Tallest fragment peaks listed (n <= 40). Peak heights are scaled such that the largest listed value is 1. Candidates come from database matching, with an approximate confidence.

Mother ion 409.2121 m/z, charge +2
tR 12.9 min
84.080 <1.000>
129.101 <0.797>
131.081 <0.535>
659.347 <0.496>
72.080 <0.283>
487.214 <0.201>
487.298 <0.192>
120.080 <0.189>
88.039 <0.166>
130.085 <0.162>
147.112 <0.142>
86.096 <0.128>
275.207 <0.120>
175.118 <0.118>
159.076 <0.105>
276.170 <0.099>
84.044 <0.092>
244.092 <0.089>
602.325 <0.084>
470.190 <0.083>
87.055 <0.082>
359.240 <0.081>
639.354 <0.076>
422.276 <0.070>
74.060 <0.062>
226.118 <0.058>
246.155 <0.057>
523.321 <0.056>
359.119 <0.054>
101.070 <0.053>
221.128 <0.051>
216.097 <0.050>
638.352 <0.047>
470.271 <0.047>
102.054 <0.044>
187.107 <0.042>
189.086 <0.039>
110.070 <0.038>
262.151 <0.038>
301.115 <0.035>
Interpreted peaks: y1 +R (175.118), y2 +A (246.155), y3 +L (359.240), y4 +Q (487.298), y5 +D (602.325), y6 +G (659.347), b2 +SA (159.076), b3 +G (216.097), y4-NH3 (470.271), a2 (131.081), internal AGD (244.092), internal GDQ (301.115), Q-NH3 immonium (84.044), L/I immonium (86.096), D immonium (88.039), Q immonium (101.070)
Putative IDs:
#1 SAGDQLAR (secure, 99%)
Modified residues: none
Calculated monoisotopic mass: 816.4090 Da
Intensity explained: 38%
Bond coverage: 6 of 7
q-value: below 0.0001
Source protein: Peptidase S49 domain-containing protein (KIW84_010733, A0A9D4YPC1)
Position in protein: 266-273
Organism: Pisum sativum
Neutral mass: 816.410 Da
Probable second peptide in the scan: KNEDVDTFKK, 3+, precursor 408.55. Ions: y1 (147.112), y2 (275.207), y3 (422.276), b4 (487.214), y4 (523.321), y5 (638.352)

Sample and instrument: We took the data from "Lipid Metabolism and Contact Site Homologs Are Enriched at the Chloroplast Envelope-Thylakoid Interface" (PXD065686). The sample was obtained from Lathyrus oleraceus. The sample: material: chloroplast membrane fraction; extract: sucrose gradient membrane fraction, in-gel tryptic digest. Digest: trypsin. Analysis was carried out on Orbitrap Eclipse.